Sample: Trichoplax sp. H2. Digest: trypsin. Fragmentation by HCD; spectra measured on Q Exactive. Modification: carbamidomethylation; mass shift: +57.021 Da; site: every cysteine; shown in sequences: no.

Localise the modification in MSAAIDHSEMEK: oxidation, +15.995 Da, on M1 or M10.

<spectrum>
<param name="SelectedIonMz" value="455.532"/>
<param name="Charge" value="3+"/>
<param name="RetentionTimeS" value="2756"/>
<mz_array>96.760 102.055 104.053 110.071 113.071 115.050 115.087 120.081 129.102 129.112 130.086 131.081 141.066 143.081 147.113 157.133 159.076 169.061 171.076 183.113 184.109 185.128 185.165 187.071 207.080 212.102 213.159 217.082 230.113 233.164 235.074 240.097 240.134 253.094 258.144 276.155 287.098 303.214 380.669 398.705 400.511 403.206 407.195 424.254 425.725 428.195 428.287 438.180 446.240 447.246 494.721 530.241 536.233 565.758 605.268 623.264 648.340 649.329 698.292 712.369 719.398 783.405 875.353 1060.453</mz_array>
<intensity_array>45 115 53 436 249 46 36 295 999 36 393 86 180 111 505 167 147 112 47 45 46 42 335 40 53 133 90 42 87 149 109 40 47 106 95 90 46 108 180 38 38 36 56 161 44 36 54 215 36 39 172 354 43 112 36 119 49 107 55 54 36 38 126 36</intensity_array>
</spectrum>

A modification at M1 accounts for y6^2+ at 380.669, y7^2+ at 438.180 and y9^2+ at 530.241, whereas one at M10 does not. Site assignment: M1 (M[Oxidation]SAAIDHSEMEK).

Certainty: confident, 99%
Identified fragments: y1 = 147.113 | y2 = 276.155 | y3 = 407.195 | y4 = 536.233 | y5 = 623.264 | y6^2+ = 380.669 | y7 = 875.353 | y7^2+ = 438.180 | y8^2+ = 494.721 | y9^2+ = 530.241 | y10^2+ = 565.758 | b2 = 235.074 | y1-H2O = 129.102 | y1-NH3 = 130.086 | y2-H2O = 258.144 | b2-CH4SO = 171.076 | a2 = 207.080 | int SAA-H2O = 212.102 | int SAA = 230.113 | imm. E = 102.055 | imm. M = 104.053 | imm. H = 110.071